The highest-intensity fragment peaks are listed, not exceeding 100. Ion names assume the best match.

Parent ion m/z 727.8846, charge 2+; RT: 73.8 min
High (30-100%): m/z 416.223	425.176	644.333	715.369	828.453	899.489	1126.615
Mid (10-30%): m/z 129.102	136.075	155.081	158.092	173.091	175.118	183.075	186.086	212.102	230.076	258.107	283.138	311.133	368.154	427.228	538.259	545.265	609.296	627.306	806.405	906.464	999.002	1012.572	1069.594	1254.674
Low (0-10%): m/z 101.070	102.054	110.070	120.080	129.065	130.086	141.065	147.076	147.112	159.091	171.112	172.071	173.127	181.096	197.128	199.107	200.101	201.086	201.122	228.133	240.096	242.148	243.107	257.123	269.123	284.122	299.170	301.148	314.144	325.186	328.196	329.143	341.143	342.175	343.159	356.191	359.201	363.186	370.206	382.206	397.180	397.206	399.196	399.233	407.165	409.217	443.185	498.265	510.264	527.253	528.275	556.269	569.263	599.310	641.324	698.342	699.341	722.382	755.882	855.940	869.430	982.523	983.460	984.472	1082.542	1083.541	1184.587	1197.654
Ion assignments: 899.489 y9, 715.369 y7, 828.453 y8, 1126.615 y12, 416.223 y4, 425.176 b6-H2O, 644.333 y6, 538.259 b7-H2O, 545.265 y5, 1069.594 y11, 258.107 b3, 368.154 b5-H2O, 183.075 b2-H2O, 1012.572 y10, 609.296 b8-H2O, 311.133 b4-H2O, 186.086 int. GAG, 173.091 a2, 158.092 y1-NH3, 175.118 y1, 627.306 b8, 155.081 int. GP, 1254.674 y14, 171.112 int. GL, 299.170 int. AGGL, 102.054 a1, 556.269 b7, 201.086 b2, 528.275 a7, 359.201 y3, 101.070 int. AG-CO, 240.096 b3-H2O, 129.065 int. AG, 228.133 int. GGL, 399.196 y4-NH3, 243.107 int. GAGG, 242.148 int. GLA, 1197.654 y13, 329.143 b4, 443.185 b6, 301.148 a4, 527.253 y5-H2O, 342.175 y3-NH3, 722.382 b9-H2O, 599.310 a8, 200.101 int. AGA, 257.123 int. AGAG, 698.342 y7-NH3, 284.122 int. EGP
Interpretation: EAGAGGLAIAVEGPSR
P(correct): 99%
Chemical formula: C61H103N19O22
Monoisotopic mass: 1453.7525 Da
Matched intensity: 72%
Backbone bonds with an ion: 13 of 15
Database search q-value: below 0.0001
From protein: Filamin B (FLNB, A0A671XTP3)
Protein positions: 2265-2280
Order taken from the database: E1-A2, P14-S15

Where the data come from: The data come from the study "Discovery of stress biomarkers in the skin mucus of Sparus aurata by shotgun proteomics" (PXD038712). The sample derives from Sparus aurata. Proteins were cut into peptides with trypsin. Instrument of acquisition: Q Exactive.